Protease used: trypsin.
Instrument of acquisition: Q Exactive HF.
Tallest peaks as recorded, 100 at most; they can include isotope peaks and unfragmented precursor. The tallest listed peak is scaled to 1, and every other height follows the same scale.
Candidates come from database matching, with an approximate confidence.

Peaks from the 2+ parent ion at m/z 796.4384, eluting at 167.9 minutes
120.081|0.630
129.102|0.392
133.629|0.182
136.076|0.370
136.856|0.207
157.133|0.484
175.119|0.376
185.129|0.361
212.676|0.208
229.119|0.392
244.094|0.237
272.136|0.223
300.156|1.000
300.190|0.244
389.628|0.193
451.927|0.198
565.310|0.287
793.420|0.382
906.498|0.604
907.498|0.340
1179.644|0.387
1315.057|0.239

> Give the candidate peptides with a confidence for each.
ALDLSSVLVEYLNR, 0.99

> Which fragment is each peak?
  175.12 y1
  565.31 y4
  793.42 y6
  906.50 y7
  1179.64 y10
  185.13 b2
  300.16 b3
  272.14 y2-17
  157.13 a2
  229.12 internal LD
  300.19 internal SVL
  136.08 Y immonium
  907.50 y7 iso1